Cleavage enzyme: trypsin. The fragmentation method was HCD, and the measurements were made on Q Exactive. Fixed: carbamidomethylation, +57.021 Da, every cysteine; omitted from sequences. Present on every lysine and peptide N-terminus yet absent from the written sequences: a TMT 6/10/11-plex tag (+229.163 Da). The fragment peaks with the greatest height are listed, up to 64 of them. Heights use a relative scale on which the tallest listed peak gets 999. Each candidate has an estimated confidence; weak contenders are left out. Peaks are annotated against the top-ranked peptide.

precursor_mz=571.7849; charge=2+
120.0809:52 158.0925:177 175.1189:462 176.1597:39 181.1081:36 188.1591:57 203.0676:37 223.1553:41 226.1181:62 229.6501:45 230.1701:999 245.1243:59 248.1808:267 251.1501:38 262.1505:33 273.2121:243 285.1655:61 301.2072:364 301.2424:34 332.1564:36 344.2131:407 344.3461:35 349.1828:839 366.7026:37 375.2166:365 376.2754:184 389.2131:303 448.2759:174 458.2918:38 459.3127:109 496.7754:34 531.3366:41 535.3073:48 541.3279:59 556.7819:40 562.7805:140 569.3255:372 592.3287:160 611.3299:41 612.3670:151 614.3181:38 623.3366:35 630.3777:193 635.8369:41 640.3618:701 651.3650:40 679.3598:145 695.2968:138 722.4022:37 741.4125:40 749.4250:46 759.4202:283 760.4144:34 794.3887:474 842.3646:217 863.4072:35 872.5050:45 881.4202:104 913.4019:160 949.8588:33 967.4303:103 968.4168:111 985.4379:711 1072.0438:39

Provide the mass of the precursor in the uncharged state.
1141.555 Da, the result of (m/z minus 1.00728) times 2.

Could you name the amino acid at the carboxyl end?
That is arginine (R).

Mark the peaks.
imm(F) at 120.0809, y1-NH3 at 158.0925, y1 at 175.1189, cleaved tag at 230.1701, y2-NH3 at 245.1243, y2 at 262.1505, a1 at 273.2121, b1 at 301.2072, y3-NH3 at 332.1564, y3 at 349.1828, b2 at 448.2759, b3 at 535.3073, parent-H2O(2+) at 562.7805, b4 at 592.3287, a5 at 651.3650, b5 at 679.3598, y7 at 695.2968, b6 at 794.3887, y8 at 842.3646, b7-H2O at 863.4072, b7 at 881.4202

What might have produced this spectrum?
AFSGSDSSR (prob. 99%)

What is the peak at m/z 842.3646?
m/z 842.3646 corresponds to y8, i.e. the last 8 residues (FSGSDSSR), charge 1+.